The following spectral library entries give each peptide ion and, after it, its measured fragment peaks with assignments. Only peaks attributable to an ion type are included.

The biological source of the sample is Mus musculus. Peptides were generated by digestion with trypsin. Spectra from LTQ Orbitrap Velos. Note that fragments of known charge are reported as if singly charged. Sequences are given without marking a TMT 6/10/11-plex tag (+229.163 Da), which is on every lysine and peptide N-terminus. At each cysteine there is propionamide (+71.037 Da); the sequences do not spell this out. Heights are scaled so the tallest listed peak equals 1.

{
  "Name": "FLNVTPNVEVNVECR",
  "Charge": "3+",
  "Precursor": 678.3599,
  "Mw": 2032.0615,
  "ms2": [[120.081, 0.049, "imm. F"], [175.119, 0.063, "y1"], [184.108, 0.044, "int PN-CO"], [212.103, 0.380, "int PN"], [230.171, 0.070, "whole tag"], [311.172, 0.150, "int PNV"], [332.139, 0.034, "y2-NH3"], [349.166, 0.108, "y2"], [377.237, 0.055, "b1"], [440.214, 0.085, "int PNVE"], [478.207, 0.080, "y3"], [490.323, 0.089, "b2"], [577.276, 0.086, "y4"], [604.367, 0.631, "b3"], [675.441, 0.115, "a4"], [691.320, 0.480, "y5"], [703.435, 0.598, "b4"], [776.486, 0.047, "a5"], [786.468, 0.166, "b5-H2O"], [790.389, 0.385, "y6"], [804.483, 1.000, "b5"], [919.431, 0.488, "y7"], [1015.583, 0.154, "b7"], [1018.502, 0.203, "y8"], [1114.645, 0.038, "b8"], [1132.543, 0.185, "y9"], [1212.574, 0.055, "y10-NH3"], [1229.597, 0.622, "y10"], [1243.691, 0.071, "b9"]]
}
Match probability: 99%

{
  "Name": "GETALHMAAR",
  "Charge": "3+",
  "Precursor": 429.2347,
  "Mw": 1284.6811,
  "ms2": [[102.055, 0.032, "imm. E"], [110.072, 1.000, "imm. H"], [173.093, 0.065, "int TA"], [175.119, 0.109, "y1"], [229.130, 0.033, "y2-NH3"], [230.171, 0.171, "whole tag"], [269.107, 0.044, "int HM"], [317.194, 0.210, "y3"], [388.239, 0.051, "a2"], [416.235, 0.077, "b2"], [431.207, 0.025, "y4-NH3"], [448.235, 0.711, "y4"], [499.274, 0.040, "b3-H2O"], [517.283, 0.226, "b3"], [560.327, 0.144, "a4"], [585.294, 0.658, "y5"], [588.321, 0.643, "b4"], [673.410, 0.107, "a5"], [698.380, 0.073, "y6"], [701.405, 0.547, "b5"], [838.465, 0.051, "b6"], [1285.686, 0.181, "parent"]]
}
Match probability: 99%

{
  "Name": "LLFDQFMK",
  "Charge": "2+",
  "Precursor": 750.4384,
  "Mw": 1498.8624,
  "ms2": [[101.071, 0.016, "imm. Q"], [120.081, 0.062, "imm. F"], [230.171, 1.000, "whole tag"], [244.094, 0.027, "int DQ"], [315.260, 0.312, "a1"], [343.255, 0.499, "b1"], [376.187, 0.018, "int LFD"], [376.277, 0.236, "y1"], [428.344, 0.075, "a2"], [456.339, 0.303, "b2"], [507.318, 0.193, "y2"], [575.413, 0.033, "a3"], [603.408, 0.095, "b3"], [654.387, 0.140, "y3"], [718.436, 0.421, "b4"], [764.430, 0.022, "y4-H2O"], [765.420, 0.078, "y4-NH3"], [782.446, 0.197, "y4"], [818.501, 0.065, "a5"], [846.494, 0.189, "b5"], [897.473, 0.139, "y5"], [965.573, 0.059, "a6"], [993.565, 0.138, "b6"], [1044.539, 0.149, "y6"], [1124.611, 0.044, "b7"], [1157.625, 0.119, "y7"], [1499.874, 0.245, "parent"]]
}
Match probability: 99%

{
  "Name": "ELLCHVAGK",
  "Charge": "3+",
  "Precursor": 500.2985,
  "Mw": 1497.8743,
  "ms2": [[110.072, 1.000, "imm. H"], [209.141, 0.037, "int HV-CO"], [230.171, 0.060, "whole tag"], [237.136, 0.026, "int HV"], [359.215, 0.033, "b1"], [376.277, 0.091, "y1"], [433.299, 0.265, "y2"], [472.300, 0.089, "b2"], [504.337, 0.989, "y3"], [585.383, 0.367, "b3"], [603.406, 0.361, "y4"], [731.437, 0.113, "a4"], [740.462, 0.066, "y5"], [759.431, 0.541, "b4"], [868.495, 0.228, "a5"], [896.490, 0.258, "b5"], [967.563, 0.033, "a6"], [995.559, 0.061, "b6"], [1066.590, 0.022, "b7"], [1498.887, 0.158, "parent"]]
}
Match probability: 99%

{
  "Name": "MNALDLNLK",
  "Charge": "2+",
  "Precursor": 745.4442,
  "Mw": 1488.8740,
  "ms2": [[230.172, 0.708, "whole tag"], [333.219, 0.136, "a1"], [361.215, 0.156, "b1"], [376.279, 0.260, "y1"], [475.259, 0.122, "b2"], [489.367, 0.094, "y2"], [518.301, 0.085, "a3"], [546.296, 0.148, "b3"], [603.406, 0.127, "y3"], [659.392, 0.071, "b4"], [716.491, 0.182, "y4"], [774.408, 0.499, "b5"], [831.514, 0.085, "y5"], [887.497, 0.098, "b6"], [944.613, 0.081, "y6"], [1001.538, 0.217, "b7"], [1114.626, 0.062, "b8"], [1129.695, 0.080, "y8"], [1489.895, 1.000, "parent"]]
}
Match probability: 99%

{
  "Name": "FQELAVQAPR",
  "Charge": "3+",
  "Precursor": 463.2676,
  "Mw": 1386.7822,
  "ms2": [[101.071, 0.054, "imm. Q"], [102.055, 0.112, "imm. E"], [175.119, 0.095, "y1"], [230.170, 0.053, "whole tag"], [255.145, 0.171, "y2-NH3"], [272.171, 0.070, "y2"], [299.172, 0.032, "int AVQ"], [343.210, 0.192, "y3"], [377.239, 0.133, "b1"], [453.254, 0.050, "y4-H2O"], [454.244, 0.046, "y4-NH3"], [471.268, 0.622, "y4"], [505.297, 0.249, "b2"], [570.337, 0.500, "y5"], [606.343, 0.102, "a3"], [634.341, 1.000, "b3"], [641.374, 0.498, "y6"], [747.421, 0.350, "b4"], [754.454, 0.052, "y7"], [818.461, 0.371, "b5"]]
}
Match probability: 99%